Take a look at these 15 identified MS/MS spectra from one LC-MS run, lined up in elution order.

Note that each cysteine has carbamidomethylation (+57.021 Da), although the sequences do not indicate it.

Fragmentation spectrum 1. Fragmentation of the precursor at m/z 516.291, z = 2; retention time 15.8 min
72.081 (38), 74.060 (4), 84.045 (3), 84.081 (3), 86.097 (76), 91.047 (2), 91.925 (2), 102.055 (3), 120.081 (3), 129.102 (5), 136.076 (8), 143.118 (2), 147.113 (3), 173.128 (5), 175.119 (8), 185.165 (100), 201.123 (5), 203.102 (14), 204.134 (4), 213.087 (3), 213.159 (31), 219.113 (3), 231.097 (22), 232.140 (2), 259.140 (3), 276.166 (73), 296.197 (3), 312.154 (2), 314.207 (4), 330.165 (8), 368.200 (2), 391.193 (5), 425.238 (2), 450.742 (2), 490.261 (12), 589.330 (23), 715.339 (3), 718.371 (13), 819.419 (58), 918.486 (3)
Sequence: LVTEVVDTR
ID confidence: very strong
Mods: none
Theoretical neutral mass: 1030.5659 Da
From protein: Phospho-2-dehydro-3-deoxyheptonate aldolase (Cthe_0880, A3DDT5)
Identified fragments:
imm. V	72.081
imm. T	74.060
imm. E-H2O	84.045
imm. L/I	86.097
imm. E	102.055
int(VT-CO)	173.128
y1	175.119
a2	185.165
int(VT)	201.123
int(TE-CO)	203.102
int(TE-H2O)	213.087
b2	213.159
int(TE)	231.097
y2-NH3	259.140
y2	276.166
b3-H2O	296.197
int(VTE-H2O)	312.154
b3	314.207
int(VTE)	330.165
y3	391.193
b4-H2O	425.238
y8-H2O^2+	450.742
y4	490.261
y5	589.330
y6	718.371
y7	819.419
y8	918.486

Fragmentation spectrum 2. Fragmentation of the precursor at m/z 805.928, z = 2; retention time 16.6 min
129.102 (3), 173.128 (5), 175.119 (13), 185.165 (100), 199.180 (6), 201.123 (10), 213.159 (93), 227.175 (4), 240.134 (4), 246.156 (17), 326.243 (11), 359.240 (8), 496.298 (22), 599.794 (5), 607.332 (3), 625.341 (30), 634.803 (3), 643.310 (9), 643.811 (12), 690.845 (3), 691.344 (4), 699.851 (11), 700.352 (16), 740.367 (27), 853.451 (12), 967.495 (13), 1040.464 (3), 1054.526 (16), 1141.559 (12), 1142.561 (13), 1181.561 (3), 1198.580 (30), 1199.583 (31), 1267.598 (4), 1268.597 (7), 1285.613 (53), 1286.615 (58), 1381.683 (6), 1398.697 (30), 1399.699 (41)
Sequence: VILSGSSNIDEHIAR
ID confidence: very strong
Mods: none
Theoretical neutral mass: 1609.8424 Da
From protein: Type IV pilus assembly protein PilM (Cthe_0656, A3DD62)
Identified fragments:
int(LS-CO)	173.128
y1	175.119
a2	185.165
int(IL-CO)	199.180
int(LS)	201.123
b2	213.159
int(IL)	227.175
y2	246.156
b3	326.243
y3	359.240
y4	496.298
y11^2+	599.794
y5-H2O	607.332
y5	625.341
y12^2+	643.310
y12^2+ isotope	643.811
y13-H2O^2+	690.845
y13-NH3^2+	691.344
y13^2+	699.851
y13^2+ isotope	700.352
y6	740.367
y7	853.451
y8	967.495
y9	1054.526
y10	1141.559
y10 isotope	1142.561
y11-NH3	1181.561
y11	1198.580
y11 isotope	1199.583
y12-H2O	1267.598
y12-H2O isotope	1268.597
y12	1285.613
y12 isotope	1286.615
y13	1398.697
y13 isotope	1399.699

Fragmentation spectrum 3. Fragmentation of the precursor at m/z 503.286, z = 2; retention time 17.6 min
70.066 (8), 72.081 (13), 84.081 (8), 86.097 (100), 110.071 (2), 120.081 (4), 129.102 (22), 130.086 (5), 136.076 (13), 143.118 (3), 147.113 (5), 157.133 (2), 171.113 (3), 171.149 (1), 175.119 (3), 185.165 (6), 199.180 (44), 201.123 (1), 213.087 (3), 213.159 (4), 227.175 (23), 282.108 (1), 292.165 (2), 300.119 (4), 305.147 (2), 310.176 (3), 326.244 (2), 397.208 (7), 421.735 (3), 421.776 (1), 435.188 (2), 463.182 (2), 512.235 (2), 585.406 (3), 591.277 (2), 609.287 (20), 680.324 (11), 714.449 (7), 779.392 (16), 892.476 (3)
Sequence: ILVAPDSYK
ID confidence: very strong
Mods: none
Theoretical neutral mass: 1004.5542 Da
From protein: Glycerate kinase (COPRO5265_0213, B5Y735)
Identified fragments:
imm. P	70.066
imm. V	72.081
imm. K-NH3	84.081
imm. L/I	86.097
y1-H2O	129.102
y1-NH3	130.086
imm. Y	136.076
int(VA-CO)	143.118
y1	147.113
int(VA)	171.113
int(LV-CO)	185.165
a2	199.180
int(PD)	213.087
int(LV)	213.159
b2	227.175
int(PDS-H2O)	282.108
y2-H2O	292.165
int(PDS)	300.119
y5^2+	305.147
y2	310.176
b3	326.244
y3	397.208
int(PDSY)	463.182
y4	512.235
y5-H2O	591.277
y5	609.287
y6	680.324
y7	779.392
y8	892.476

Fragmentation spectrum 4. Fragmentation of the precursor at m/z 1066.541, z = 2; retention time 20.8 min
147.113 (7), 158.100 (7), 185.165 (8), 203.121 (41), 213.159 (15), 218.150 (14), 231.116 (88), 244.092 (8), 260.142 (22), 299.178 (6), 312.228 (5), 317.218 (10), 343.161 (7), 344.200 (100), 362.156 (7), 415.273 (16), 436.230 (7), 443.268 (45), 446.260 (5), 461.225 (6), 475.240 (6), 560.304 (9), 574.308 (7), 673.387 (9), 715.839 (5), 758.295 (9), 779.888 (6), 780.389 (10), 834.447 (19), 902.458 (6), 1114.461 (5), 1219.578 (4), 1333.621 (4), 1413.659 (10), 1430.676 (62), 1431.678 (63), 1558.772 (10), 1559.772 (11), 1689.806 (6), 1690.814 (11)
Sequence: MVIVMKPNSTENDINEVAK
ID confidence: very strong
Mods: none
Theoretical neutral mass: 2131.0653 Da
From protein: Phospho-2-dehydro-3-deoxyheptonate aldolase (Cthe_1795, A3DGD7)
Identified fragments:
y1	147.113
int(VI-CO)	185.165
a2	203.121
int(VI)	213.159
y2	218.150
b2	231.116
int(EN)	244.092
int(MK)	260.142
int(VIV)	312.228
y3	317.218
int(NDI)	343.161
b3	344.200
a4	415.273
b4	443.268
y4	446.260
y5	560.304
b5	574.308
y6	673.387
y13^2+	715.839
y14^2+	779.888
y14^2+ isotope	780.389
y8	902.458
y11	1219.578
y12	1333.621
y13-NH3	1413.659
y13	1430.676
y13 isotope	1431.678
y14	1558.772
y14 isotope	1559.772
y15	1689.806
y15 isotope	1690.814

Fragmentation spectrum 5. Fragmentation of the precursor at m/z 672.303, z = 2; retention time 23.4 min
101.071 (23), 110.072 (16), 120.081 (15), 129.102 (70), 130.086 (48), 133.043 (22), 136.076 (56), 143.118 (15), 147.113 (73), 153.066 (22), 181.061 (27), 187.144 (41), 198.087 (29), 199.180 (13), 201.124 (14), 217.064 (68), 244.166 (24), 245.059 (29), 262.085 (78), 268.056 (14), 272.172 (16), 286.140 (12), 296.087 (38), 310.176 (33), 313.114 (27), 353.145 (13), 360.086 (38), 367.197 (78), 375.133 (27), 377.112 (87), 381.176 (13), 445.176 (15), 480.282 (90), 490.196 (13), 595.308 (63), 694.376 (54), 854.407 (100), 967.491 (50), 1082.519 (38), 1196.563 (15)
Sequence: M(ox)NDLCVDLGYK
ID confidence: very strong
Mods: oxidation on M1
Theoretical neutral mass: 1342.5897 Da
From protein: Stage II sporulation protein E (Cthe_0427, A3DCI6)
Identified fragments:
y1-H2O	129.102
y1-NH3	130.086
imm. C(cam)	133.043
imm. Y	136.076
y1	147.113
b2-CH4SO	198.087
b2-NH3	245.059
b2	262.085
int(DLG)	286.140
y2	310.176
b3-CH4SO	313.114
b3-NH3	360.086
y3	367.197
int(CVD)	375.133
b3	377.112
y4	480.282
b4	490.196
y5	595.308
y6	694.376
y7	854.407
y8	967.491
y9	1082.519
y10	1196.563

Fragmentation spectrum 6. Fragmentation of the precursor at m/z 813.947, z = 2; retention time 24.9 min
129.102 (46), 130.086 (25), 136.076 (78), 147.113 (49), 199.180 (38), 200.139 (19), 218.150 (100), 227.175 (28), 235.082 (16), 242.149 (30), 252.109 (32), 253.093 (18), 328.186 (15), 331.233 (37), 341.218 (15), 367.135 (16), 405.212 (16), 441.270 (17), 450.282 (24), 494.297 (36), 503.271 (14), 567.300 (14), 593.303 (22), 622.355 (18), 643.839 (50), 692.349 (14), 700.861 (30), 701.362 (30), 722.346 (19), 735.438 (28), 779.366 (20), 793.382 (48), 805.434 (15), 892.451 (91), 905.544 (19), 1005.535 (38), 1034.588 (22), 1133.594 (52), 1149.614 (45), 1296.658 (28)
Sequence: ILNHDEAVLQYIAK
ID confidence: very strong
Mods: none
Theoretical neutral mass: 1625.8777 Da
From protein: 3-dehydroquinate synthase (aroB, A3DDJ2)
Identified fragments:
y1-H2O	129.102
y1-NH3	130.086
imm. Y	136.076
y1	147.113
a2	199.180
y2-H2O	200.139
y2	218.150
b2	227.175
int(LQ)	242.149
int(NH)	252.109
int(HD)	253.093
y3	331.233
b3	341.218
int(NHD)	367.135
int(LQY)	405.212
y4	494.297
b9^2+	503.271
b10^2+	567.300
b5	593.303
y5	622.355
y11^2+	643.839
y12-NH3^2+	692.349
y12^2+	700.861
y12^2+ isotope	701.362
b6	722.346
y6	735.438
b7	793.382
precursor-NH3^2+	805.434
b8	892.451
y8	905.544
b9	1005.535
y9	1034.588
b10	1133.594
y10	1149.614
b11	1296.658

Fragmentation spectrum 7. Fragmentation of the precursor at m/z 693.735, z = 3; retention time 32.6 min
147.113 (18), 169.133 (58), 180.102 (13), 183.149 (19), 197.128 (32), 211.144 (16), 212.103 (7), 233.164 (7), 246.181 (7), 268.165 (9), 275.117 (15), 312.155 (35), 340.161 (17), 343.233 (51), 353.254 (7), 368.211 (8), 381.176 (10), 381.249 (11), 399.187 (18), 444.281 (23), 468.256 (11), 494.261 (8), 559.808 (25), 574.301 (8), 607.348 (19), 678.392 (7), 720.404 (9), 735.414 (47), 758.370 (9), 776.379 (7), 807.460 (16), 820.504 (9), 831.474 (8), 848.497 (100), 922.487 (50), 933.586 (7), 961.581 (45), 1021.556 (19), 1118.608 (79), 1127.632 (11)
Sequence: KPNQPIGIIPVDSIYTPVK
ID confidence: very strong
Mods: none
Theoretical neutral mass: 2078.1776 Da
From protein: DNA-directed RNA polymerase subunit alpha (rpoA, L7VMW6)
Identified fragments:
y1	147.113
int(PV-CO)	169.133
int(PI-CO)	183.149
int(PV)	197.128
int(PI)	211.144
int(PN)	212.103
y2	246.181
int(PIG)	268.165
int(PVD)	312.155
int(PNQ)	340.161
y3	343.233
b7^2+	368.211
int(PIGI)	381.249
int(PVDS)	399.187
y4	444.281
b4	468.256
y10^2+	559.808
y5	607.348
b6	678.392
b7	735.414
y7	807.460
a8	820.504
b8-NH3	831.474
b8	848.497
y8	922.487
a9	933.586
b9	961.581
y9	1021.556
y10	1118.608

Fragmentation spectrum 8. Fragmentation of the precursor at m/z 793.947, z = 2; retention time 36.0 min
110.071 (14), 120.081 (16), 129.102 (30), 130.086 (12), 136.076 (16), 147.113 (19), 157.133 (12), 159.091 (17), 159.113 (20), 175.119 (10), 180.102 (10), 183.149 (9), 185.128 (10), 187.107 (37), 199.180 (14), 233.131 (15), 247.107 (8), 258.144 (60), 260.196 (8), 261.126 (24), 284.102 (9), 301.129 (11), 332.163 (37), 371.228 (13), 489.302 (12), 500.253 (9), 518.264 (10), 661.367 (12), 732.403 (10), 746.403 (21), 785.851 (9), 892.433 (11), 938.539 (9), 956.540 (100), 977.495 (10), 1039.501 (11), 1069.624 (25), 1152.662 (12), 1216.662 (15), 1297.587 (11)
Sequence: SVAIM(ox)LPIGAEGTALK
ID confidence: very strong
Mods: oxidation on M5
Theoretical neutral mass: 1585.8749 Da
Identified fragments:
y1-H2O	129.102
y1-NH3	130.086
y1	147.113
int(AI-CO)	157.133
a2	159.113
int(AI)	185.128
b2	187.107
int(IM(ox)-CO)	233.131
b3	258.144
y2	260.196
int(IM(ox))	261.126
int(AIM(ox))	332.163
b4	371.228
y5	489.302
b5-H2O	500.253
b5	518.264
y8	746.403
y10	956.540
y11	1069.624
y12-CH4SO	1152.662
y12	1216.662

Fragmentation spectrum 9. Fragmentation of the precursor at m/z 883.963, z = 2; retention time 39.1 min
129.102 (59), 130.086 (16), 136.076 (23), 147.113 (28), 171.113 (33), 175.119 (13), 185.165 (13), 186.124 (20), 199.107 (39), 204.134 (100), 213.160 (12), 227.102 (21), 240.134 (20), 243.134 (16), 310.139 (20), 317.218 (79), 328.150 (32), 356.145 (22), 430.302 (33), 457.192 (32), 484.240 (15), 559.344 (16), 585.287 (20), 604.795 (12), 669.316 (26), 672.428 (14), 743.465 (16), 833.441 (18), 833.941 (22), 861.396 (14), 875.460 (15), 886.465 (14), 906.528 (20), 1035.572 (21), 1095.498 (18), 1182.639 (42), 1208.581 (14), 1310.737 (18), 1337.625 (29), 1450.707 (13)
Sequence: TPEEKFEYALEILGK
ID confidence: very strong
Mods: none
Theoretical neutral mass: 1765.9138 Da
From protein: Large ribosomal subunit protein uL3 (rpl3, O26110)
Identified fragments:
y1-H2O	129.102
y1-NH3	130.086
imm. Y	136.076
y1	147.113
a2	171.113
y2-H2O	186.124
b2	199.107
y2	204.134
int(PE)	227.102
int(LE)	243.134
b3-H2O	310.139
y3	317.218
b3	328.150
int(PEE)	356.145
y4	430.302
b4	457.192
int(PEEK)	484.240
y5	559.344
b5	585.287
b10^2+	604.795
b11^2+	669.316
y6	672.428
y7	743.465
y14^2+	833.441
y14^2+ isotope	833.941
b7	861.396
y8	906.528
y9	1035.572
b9	1095.498
y10	1182.639
b10	1208.581
y11	1310.737
b11	1337.625
b12	1450.707

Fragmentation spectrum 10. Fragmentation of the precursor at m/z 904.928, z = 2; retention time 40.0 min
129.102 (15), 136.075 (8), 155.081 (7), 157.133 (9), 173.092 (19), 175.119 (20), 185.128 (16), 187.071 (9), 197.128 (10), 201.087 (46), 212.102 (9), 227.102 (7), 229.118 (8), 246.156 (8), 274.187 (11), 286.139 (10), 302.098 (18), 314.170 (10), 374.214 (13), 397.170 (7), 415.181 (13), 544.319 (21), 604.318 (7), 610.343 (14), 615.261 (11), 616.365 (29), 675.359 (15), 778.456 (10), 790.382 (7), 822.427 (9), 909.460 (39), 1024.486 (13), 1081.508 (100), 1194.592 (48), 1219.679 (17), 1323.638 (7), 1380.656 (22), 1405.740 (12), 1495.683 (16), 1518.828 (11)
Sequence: AELDGEIGDSFMGLQAR
ID confidence: very strong
Mods: none
Theoretical neutral mass: 1807.8411 Da
From protein: Protein RecA (recA, B5Y8R3)
Identified fragments:
a2	173.092
y1	175.119
int(GE)	187.071
b2	201.087
int(LD)	229.118
y2	246.156
int(LDG)	286.139
int(DGE)	302.098
b3	314.170
y3	374.214
int(ELDG)	415.181
y5	544.319
b6	615.261
y6	675.359
y7	822.427
y8	909.460
y9	1024.486
y10	1081.508
y11	1194.592
y12	1323.638
y13	1380.656
y14	1495.683

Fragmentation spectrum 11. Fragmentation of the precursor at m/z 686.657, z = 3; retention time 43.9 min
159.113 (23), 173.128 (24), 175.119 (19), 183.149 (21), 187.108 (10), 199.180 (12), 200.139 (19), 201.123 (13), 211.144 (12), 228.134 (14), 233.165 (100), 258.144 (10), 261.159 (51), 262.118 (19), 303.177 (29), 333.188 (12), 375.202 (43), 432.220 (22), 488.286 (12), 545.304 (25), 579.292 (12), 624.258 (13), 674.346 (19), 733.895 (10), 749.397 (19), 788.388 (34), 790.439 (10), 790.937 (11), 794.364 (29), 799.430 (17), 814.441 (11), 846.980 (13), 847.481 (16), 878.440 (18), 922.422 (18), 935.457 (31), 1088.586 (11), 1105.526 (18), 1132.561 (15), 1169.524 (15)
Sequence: SVDTSMGFTPLQGLCMGTR
ID confidence: strong
Mods: only the fixed ones
Theoretical neutral mass: 2056.9380 Da
From protein: Acetate kinase (ackA, O52594)
Identified fragments:
a2	159.113
y1	175.119
b2	187.108
y3	333.188
y5	624.258
y7	794.364
y8	922.422
y10	1132.561

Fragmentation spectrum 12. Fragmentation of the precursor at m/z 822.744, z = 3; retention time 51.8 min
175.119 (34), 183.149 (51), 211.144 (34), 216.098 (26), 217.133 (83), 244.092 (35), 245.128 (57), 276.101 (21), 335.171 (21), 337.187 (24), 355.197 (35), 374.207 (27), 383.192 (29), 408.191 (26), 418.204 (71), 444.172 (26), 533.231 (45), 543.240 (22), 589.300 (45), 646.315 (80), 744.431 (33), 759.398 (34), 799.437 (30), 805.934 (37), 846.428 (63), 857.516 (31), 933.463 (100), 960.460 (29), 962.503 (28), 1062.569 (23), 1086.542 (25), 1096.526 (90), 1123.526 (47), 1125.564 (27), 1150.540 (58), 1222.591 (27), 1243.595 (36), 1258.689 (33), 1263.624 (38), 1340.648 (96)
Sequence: NEAEVIIFTGGIVYNDEAVDGIK
ID confidence: strong
Mods: none
Theoretical neutral mass: 2465.2326 Da
From protein: Probable butyrate kinase (buk, B5Y8N0)
Identified fragments:
a2	216.098
b2	244.092
b4	444.172
b5	543.240
y8	846.428
y9	960.460
y18^2+	962.503
y10	1123.526
y11	1222.591
Probably mixed in: VLM(ox)QTPIYYPFYSSILDNER, 3+, precursor 822.41. Ions: y1 175.119, y3 418.204, y4 533.231, b5 589.300, y5 646.315, y6 759.398, b7 799.437, y8 933.463, y9 1096.526, b9 1125.564, y10 1243.595, y11 1340.648

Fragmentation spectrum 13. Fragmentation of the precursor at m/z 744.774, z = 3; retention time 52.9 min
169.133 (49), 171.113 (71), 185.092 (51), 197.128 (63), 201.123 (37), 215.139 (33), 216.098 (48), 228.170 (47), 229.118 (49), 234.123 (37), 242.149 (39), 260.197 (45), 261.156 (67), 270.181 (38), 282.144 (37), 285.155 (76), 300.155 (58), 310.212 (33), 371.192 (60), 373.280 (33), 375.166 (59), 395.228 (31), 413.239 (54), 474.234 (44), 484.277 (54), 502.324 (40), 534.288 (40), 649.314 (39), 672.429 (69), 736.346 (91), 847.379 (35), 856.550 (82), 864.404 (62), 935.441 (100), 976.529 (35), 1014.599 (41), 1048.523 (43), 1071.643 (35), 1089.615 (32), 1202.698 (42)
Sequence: VKLPYNVSLFSQIAAVEILK
ID confidence: strong
Mods: none
Theoretical neutral mass: 2231.2929 Da
From protein: Histidinol-phosphate aminotransferase (hisC, F4LW73)
Identified fragments:
b2	228.170
y2	260.197
y3	373.280
y4	502.324
y6	672.429
y8	856.550
b9	1014.599
y10	1071.643

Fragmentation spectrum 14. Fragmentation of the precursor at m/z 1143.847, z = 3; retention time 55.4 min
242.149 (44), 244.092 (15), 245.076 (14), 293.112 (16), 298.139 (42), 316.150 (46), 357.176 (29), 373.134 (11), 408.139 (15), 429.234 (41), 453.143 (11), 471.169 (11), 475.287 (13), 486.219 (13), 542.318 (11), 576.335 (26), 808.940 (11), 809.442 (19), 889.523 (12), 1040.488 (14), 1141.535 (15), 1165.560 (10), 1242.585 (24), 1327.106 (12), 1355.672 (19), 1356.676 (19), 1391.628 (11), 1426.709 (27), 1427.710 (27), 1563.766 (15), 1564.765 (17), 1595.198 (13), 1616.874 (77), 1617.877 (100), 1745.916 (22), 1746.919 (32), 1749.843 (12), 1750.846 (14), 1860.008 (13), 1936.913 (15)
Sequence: LQDEYECYFFVADWHALTTGYEDTSQIK
ID confidence: strong
Mods: only the fixed ones
Theoretical neutral mass: 3428.5183 Da
From protein: Tryptophan--tRNA ligase (trpS, A3DD92)
Identified fragments:
b2	242.149
b3	357.176
int(QDE)	373.134
int(DEY)	408.139
int(YEC)	453.143
int(CYF)	471.169
y4	475.287
b4	486.219
y5	576.335
y9	1040.488
y10	1141.535
y11	1242.585
y12	1355.672
y12 isotope	1356.676
y13	1426.709
y13 isotope	1427.710
y14	1563.766
y14 isotope	1564.765
y15	1749.843
y15 isotope	1750.846
Probably mixed in: DTVIIEPTSGNTGIALAFVAAAR, 2+, precursor 1144.12. Ions: b3 316.150, b4 429.234, b5 542.318, y9 889.523, y17 1616.874, y18 1745.916

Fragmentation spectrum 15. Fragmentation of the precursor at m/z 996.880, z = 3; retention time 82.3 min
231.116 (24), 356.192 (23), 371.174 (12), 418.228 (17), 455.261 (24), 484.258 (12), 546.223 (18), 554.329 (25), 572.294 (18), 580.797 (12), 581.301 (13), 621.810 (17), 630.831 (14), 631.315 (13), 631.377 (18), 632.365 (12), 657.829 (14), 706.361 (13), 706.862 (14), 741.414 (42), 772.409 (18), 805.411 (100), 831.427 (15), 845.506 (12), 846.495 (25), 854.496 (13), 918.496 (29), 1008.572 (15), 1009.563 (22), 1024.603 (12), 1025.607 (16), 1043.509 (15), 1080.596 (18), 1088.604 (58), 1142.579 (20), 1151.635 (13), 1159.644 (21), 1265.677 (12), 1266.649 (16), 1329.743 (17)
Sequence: MVASIETVETVVTSIVGIAGLIPTM(ox)EAIK
ID confidence: strong
Mods: oxidation on M25
Theoretical neutral mass: 2987.6174 Da
From protein: 1-deoxy-D-xylulose 5-phosphate reductoisomerase (dxr, A3DE52)
Identified fragments:
b2	231.116
b4-H2O	371.174
b5-H2O	484.258
int(PTM(ox)EA)	546.223
b6	631.315
y7-CH4SO	741.414
y7	805.411
b8	831.427
y8-CH4SO	854.496
y8	918.496
y10-CH4SO	1024.603
y10-CH4SO isotope	1025.607
b10-H2O	1043.509
y10	1088.604
b11-H2O	1142.579
y11	1159.644
y13	1329.743

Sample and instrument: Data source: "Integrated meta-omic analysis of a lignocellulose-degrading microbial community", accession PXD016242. Sample details: organism: SEM1b microbial consortium (Ruminiclostridium thermocellum, Coprothermobacter proteolyticus, Methanothermobacter thermautotrophicus and others); material: cells from culture; medium: spruce cellulose medium; time: 13 h. The peptides come from proteins digested with trypsin. Fragmentation was carried out by HCD, with Q Exactive as the instrument.